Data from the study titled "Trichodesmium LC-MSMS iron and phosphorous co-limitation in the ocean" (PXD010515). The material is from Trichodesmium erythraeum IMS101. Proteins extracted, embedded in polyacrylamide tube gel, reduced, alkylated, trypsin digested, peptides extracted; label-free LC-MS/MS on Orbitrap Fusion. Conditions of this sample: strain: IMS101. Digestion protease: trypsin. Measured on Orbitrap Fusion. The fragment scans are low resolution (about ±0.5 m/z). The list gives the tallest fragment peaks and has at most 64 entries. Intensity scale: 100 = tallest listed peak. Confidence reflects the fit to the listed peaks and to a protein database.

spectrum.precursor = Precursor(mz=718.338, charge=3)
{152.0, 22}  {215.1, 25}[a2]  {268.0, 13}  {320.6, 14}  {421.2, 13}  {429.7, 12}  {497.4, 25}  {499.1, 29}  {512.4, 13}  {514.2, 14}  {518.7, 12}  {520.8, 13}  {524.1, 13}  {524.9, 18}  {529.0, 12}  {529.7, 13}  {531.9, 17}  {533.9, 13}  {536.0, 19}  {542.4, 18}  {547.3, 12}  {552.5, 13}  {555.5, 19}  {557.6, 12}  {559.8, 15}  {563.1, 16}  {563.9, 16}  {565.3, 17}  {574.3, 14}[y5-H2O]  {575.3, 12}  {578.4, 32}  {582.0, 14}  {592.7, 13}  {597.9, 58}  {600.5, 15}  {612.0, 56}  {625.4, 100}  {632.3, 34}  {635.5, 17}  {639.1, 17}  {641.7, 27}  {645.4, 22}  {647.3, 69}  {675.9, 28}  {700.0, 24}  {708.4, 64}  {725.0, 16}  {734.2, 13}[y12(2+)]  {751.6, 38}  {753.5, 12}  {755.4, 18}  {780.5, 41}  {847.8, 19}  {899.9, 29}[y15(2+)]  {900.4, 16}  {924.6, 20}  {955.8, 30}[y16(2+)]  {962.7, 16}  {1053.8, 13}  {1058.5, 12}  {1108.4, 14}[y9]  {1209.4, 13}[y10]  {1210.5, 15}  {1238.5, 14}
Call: LEISDEEKTEEEEKSTEK
Match probability: 90%
Explained intensity: 10%; Cleavages seen: 5 of 17